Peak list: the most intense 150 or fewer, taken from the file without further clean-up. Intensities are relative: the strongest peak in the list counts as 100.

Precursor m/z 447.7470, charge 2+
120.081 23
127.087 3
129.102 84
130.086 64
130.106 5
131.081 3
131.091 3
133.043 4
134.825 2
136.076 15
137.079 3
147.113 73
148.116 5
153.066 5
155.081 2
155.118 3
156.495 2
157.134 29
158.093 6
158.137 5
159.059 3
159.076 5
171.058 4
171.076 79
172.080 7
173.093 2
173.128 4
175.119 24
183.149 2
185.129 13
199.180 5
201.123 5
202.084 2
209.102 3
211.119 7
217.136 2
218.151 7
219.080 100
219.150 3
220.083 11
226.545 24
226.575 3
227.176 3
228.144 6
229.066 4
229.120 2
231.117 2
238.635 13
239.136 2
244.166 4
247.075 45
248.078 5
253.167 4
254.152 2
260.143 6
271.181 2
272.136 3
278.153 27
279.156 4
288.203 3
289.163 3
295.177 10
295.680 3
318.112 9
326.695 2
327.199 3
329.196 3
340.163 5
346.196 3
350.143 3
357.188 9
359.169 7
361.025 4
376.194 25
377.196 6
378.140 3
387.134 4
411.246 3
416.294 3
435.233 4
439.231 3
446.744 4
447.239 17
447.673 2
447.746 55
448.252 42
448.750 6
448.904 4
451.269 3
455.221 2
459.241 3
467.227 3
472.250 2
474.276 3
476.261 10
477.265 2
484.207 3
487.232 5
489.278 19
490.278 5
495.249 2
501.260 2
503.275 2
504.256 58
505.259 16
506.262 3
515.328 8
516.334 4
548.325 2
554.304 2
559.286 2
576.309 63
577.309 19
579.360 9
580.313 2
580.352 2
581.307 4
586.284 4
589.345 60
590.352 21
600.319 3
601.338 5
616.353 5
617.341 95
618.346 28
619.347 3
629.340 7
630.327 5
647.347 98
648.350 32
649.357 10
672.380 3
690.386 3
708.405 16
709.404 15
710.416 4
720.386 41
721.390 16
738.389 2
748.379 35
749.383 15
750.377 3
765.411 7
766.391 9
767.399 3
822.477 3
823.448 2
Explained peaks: 120.081 immonium F | 129.102 y1-H2O | 130.086 y1-NH3 | 130.106 y1-H2O iso1 | 131.091 y1-NH3 iso1 | 147.113 y1 | 148.116 y1 iso1 | 211.119 b2-NH3 | 228.144 b2 | 260.143 y2-H2O | 278.153 y2 | 279.156 y2 iso1 | 329.196 a3 | 340.163 b3-NH3 | 357.188 b3 | 439.231 precursor-NH3++ | 447.746 precursor++ | 448.252 precursor++ iso1 | 448.750 precursor++ iso2 | 476.261 a4 | 477.265 a4 iso1 | 487.232 b4-NH3 | 504.256 b4 | 505.259 b4 iso1 | 506.262 b4 iso2 | 589.345 a5 | 590.352 a5 iso1 | 600.319 b5-NH3 | 617.341 b5 | 618.346 b5 iso1 | 619.347 b5 iso2 | 720.386 a6 | 721.390 a6 iso1 | 748.379 b6 | 749.383 b6 iso1 | 823.448 y6
Peptide: AREFIMK (95%)
Elemental formula: C40H67N11O10S | Calculated mass: 893.4793 Da | Precursor error: +0.2 ppm | Intensity explained: 45% | Backbone bonds with an ion: 6 of 6 | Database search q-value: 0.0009
Another precursor seems to contribute: DMASISNR (2+, m/z 447.21): 175.119 y1 | 247.075 b2 | 289.163 y2 | 318.112 b3 | 376.194 y3 | 489.278 y4 | 576.309 y5 | 647.347 y6

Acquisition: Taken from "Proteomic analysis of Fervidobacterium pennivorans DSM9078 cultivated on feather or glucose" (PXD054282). Taxonomy: Fervidobacterium pennivorans DSM 9078. Recorded for this sample: strain: DSM 9078; genome: CP003260. The digesting enzyme was trypsin. The mass spectrometer used for acquisition was Orbitrap Exploris 480.